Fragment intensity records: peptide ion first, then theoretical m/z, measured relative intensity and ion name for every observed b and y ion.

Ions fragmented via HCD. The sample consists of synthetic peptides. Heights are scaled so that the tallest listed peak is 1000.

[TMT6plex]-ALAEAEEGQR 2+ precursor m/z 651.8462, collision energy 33
  mass = 175.119; ab = 670; ann = y1
  mass = 301.207; ab = 830; ann = b1
  mass = 360.199; ab = 1000; ann = y3
  mass = 414.291; ab = 530; ann = b2
  mass = 485.328; ab = 360; ann = b3
  mass = 489.242; ab = 710; ann = y4
  mass = 614.371; ab = 710; ann = b4
  mass = 618.284; ab = 70; ann = y5
  mass = 685.408; ab = 420; ann = b5
  mass = 689.321; ab = 480; ann = y6
  mass = 814.451; ab = 650; ann = b6
  mass = 818.364; ab = 150; ann = y7
  mass = 889.401; ab = 360; ann = y8
  mass = 943.493; ab = 440; ann = b7
  mass = 1000.515; ab = 130; ann = b8
  mass = 1002.485; ab = 350; ann = y9
  mass = 1128.573; ab = 120; ann = b9

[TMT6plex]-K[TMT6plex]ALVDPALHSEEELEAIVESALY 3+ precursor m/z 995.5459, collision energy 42
  mass = 182.081; ab = 50; ann = y1
  mass = 295.165; ab = 40; ann = y2
  mass = 329.736; ab = 20; ann = b2(2+)
  mass = 386.278; ab = 60; ann = b3(2+)
  mass = 435.812; ab = 50; ann = b4(2+)
  mass = 493.326; ab = 1000; ann = b5(2+)
  mass = 541.852; ab = 90; ann = b6(2+)
  mass = 577.371; ab = 430; ann = b7(2+)
  mass = 587.428; ab = 140; ann = b1
  mass = 633.913; ab = 520; ann = b8(2+)
  mass = 658.465; ab = 70; ann = b2
  mass = 702.442; ab = 170; ann = b9(2+)
  mass = 745.958; ab = 80; ann = b10(2+)
  mass = 771.549; ab = 80; ann = b3
  mass = 810.480; ab = 80; ann = b11(2+)
  mass = 870.618; ab = 80; ann = b4
  mass = 875.001; ab = 150; ann = b12(2+)
  mass = 939.522; ab = 230; ann = b13(2+)
  mass = 985.645; ab = 610; ann = b5
  mass = 996.064; ab = 70; ann = b14(2+)
  mass = 1060.586; ab = 80; ann = b15(2+)
  mass = 1096.104; ab = 40; ann = b16(2+)
  mass = 1153.734; ab = 80; ann = b7
  mass = 1266.819; ab = 140; ann = b8

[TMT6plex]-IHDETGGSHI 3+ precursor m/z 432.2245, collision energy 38
  mass = 132.102; ab = 60; ann = y1
  mass = 240.660; ab = 880; ann = b2(2+)
  mass = 269.161; ab = 430; ann = y2
  mass = 298.174; ab = 990; ann = b3(2+)
  mass = 343.254; ab = 1000; ann = b1
  mass = 356.193; ab = 70; ann = y3
  mass = 362.695; ab = 410; ann = b4(2+)
  mass = 413.214; ab = 200; ann = y4
  mass = 441.730; ab = 200; ann = b6(2+)
  mass = 470.236; ab = 380; ann = y5
  mass = 480.313; ab = 440; ann = b2
  mass = 513.756; ab = 30; ann = b8(2+)
  mass = 571.283; ab = 160; ann = y6
  mass = 595.340; ab = 380; ann = b3
  mass = 700.326; ab = 20; ann = y7
  mass = 724.383; ab = 110; ann = b4
  mass = 815.353; ab = 20; ann = y8
  mass = 825.430; ab = 30; ann = b5
  mass = 882.452; ab = 20; ann = b6
  mass = 939.473; ab = 30; ann = b7
  mass = 1026.505; ab = 30; ann = b8

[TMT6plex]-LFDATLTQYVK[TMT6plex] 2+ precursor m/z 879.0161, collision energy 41
  mass = 343.254; ab = 540; ann = b1
  mass = 376.276; ab = 630; ann = y1
  mass = 475.344; ab = 290; ann = y2
  mass = 490.323; ab = 210; ann = b2
  mass = 605.350; ab = 1000; ann = b3
  mass = 638.407; ab = 250; ann = y3
  mass = 676.387; ab = 310; ann = b4
  mass = 766.466; ab = 110; ann = y4
  mass = 777.434; ab = 400; ann = b5
  mass = 867.514; ab = 140; ann = y5
  mass = 890.518; ab = 170; ann = b6
  mass = 980.598; ab = 50; ann = y6
  mass = 991.566; ab = 110; ann = b7
  mass = 1081.646; ab = 40; ann = y7
  mass = 1119.625; ab = 90; ann = b8
  mass = 1152.683; ab = 60; ann = y8
  mass = 1267.710; ab = 20; ann = y9
  mass = 1282.688; ab = 40; ann = b9
  mass = 1381.756; ab = 20; ann = b10
  mass = 1414.778; ab = 30; ann = y10

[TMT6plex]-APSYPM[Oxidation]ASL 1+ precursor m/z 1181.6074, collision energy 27
  mass = 301.207; ab = 260; ann = b1
  mass = 398.260; ab = 30; ann = b2
  mass = 485.292; ab = 130; ann = b3
  mass = 534.259; ab = 330; ann = y5
  mass = 648.355; ab = 1000; ann = b4
  mass = 697.323; ab = 70; ann = y6
  mass = 745.408; ab = 20; ann = b5
  mass = 881.407; ab = 530; ann = y8
  mass = 892.444; ab = 50; ann = b6
  mass = 963.481; ab = 90; ann = b7
  mass = 1050.513; ab = 90; ann = b8